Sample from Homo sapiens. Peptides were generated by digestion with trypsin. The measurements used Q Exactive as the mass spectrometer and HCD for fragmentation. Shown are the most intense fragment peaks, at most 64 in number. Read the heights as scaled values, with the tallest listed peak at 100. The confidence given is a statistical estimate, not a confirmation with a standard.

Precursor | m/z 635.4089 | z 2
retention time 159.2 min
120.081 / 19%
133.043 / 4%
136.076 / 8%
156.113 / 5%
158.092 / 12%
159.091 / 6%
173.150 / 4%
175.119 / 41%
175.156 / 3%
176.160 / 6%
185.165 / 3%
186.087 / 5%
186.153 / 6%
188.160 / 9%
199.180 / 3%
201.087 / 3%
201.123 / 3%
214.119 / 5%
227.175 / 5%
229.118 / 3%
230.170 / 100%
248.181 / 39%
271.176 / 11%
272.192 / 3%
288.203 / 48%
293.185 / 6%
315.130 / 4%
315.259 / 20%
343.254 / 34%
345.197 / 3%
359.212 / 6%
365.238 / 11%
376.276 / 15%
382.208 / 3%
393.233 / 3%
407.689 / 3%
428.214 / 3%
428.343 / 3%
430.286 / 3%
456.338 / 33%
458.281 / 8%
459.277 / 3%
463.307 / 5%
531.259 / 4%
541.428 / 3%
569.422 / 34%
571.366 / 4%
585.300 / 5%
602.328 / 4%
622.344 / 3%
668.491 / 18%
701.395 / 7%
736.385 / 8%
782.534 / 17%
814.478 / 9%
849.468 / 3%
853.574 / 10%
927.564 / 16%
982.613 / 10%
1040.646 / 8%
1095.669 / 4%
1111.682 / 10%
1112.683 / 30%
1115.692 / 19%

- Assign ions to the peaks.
  * 175.119 = y1 +R
* 288.203 = y2 +L
* 602.328 = y5 +NAE
* 701.395 = y6 +V
* 814.478 = y7 +L
* 927.564 = y8 +L
* 343.254 = b1 +[TMT6plex]-L
* 456.338 = b2 +L
* 569.422 = b3 +L
* 668.491 = b4 +V
* 782.534 = b5 +N
* 853.574 = b6 +A
* 982.613 = b7 +E
* 158.092 = y1-17
* 271.176 = y2-17
* 585.300 = y5-17
* 315.259 = a1
* 428.343 = a2
* 541.428 = a3
* 186.087 = internal NA
* 199.180 = internal LL-28
* 201.087 = internal AE
* 214.119 = internal VN
* 227.175 = internal LL
* 315.130 = internal NAE
* 428.214 = internal NAEL
* 230.170 = whole tag

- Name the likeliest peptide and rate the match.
  [TMT6plex]-LLLVNAELR, 99%

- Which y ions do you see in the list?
  y1, y2, y5, y6, y7 and y8.